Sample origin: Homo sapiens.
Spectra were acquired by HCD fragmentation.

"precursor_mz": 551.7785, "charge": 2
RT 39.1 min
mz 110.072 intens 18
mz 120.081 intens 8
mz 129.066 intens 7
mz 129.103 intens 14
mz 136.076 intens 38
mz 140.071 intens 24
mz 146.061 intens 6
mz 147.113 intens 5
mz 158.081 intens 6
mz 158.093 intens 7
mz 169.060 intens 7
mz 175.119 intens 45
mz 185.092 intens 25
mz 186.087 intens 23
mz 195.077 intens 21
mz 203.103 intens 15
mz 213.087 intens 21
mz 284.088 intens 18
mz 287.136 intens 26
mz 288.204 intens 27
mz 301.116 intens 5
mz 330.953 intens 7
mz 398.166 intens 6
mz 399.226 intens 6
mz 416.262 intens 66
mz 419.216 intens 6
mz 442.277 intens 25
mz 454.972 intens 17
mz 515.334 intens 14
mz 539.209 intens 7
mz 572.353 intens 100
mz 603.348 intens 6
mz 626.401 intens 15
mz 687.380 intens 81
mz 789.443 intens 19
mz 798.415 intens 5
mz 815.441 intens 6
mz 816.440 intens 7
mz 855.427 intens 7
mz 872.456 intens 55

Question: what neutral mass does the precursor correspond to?
1101.542 Da, which is the difference m/z − 1.00728 multiplied by 2.

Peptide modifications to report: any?
The answer is no.

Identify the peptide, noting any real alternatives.
ETGQDGVQIR
Conf.: 99%

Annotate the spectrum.
y1-NH3 at 158.09, y1 at 175.12, int(GQ) at 186.09, a2 at 203.10, b2-H2O at 213.09, int(TGQ) at 287.14, y2 at 288.20, int(GQD) at 301.12, b4-H2O at 398.17, y3 at 416.26, y4 at 515.33, y5 at 572.35, y6 at 687.38, y7-NH3 at 798.42, y7 at 815.44, y8-NH3 at 855.43, y8 at 872.46

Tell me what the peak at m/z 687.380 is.
You are looking at y6 at m/z 687.380, which corresponds to the last 6 residues (DGVQIR), charge 1+.

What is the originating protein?
G patch domain-containing protein 4 (GPATCH4, Q5T3I0), residues 79 to 88.

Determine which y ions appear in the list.
y1, y2, y3, y4, y5, y6, y7 and y8.